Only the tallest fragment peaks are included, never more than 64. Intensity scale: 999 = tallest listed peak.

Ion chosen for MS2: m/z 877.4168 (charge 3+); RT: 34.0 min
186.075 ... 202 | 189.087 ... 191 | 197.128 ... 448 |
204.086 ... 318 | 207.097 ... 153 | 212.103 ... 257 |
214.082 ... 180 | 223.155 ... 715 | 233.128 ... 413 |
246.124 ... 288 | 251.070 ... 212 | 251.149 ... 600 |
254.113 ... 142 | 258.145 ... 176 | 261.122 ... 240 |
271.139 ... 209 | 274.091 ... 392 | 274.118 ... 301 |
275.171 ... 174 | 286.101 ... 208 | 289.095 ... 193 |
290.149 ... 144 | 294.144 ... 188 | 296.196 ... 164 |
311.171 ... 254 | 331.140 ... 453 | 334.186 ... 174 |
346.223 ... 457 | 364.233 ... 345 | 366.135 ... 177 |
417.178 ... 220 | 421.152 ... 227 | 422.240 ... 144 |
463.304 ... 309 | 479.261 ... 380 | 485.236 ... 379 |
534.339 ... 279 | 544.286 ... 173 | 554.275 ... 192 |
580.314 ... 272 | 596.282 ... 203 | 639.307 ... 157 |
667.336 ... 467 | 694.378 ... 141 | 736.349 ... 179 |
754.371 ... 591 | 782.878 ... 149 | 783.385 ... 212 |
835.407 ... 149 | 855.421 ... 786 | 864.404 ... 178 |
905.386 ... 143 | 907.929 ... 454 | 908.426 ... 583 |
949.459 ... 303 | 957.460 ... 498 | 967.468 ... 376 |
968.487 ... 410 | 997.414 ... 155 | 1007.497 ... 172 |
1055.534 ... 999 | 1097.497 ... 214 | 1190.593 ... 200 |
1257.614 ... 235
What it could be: {"SWGIGAPSSVNPGYCVSLTSSTGFQK": "90%"}
Mass error: -7.5 ppm; Protein match: Lithostathine-1-alpha (REG1A, P05451); Position in protein: 123-148; Species: Homo sapiens; Residues the ladder does not order: S1-W2, I4-Y14, C15-V16, S17-L18, S21-T22, Q25-K26
Ions assigned:
ion	m/z
a2	246.124
y2-NH3	258.145
b2	274.118
y2	275.171
internal VNP	311.171
b3	331.140
internal PGYC	421.152
y3	422.240
y4	479.261
internal PSSVN	485.236
b6-H2O	554.275
y6	667.336
y7	754.371
y8	855.421
y10	1055.534
y12	1257.614

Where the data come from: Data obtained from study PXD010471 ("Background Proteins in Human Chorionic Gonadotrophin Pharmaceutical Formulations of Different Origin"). In terms of species, the sample is from Homo sapiens. The peptides result from digestion with trypsin. Fragment spectra were generated by HCD and measured on Q Exactive.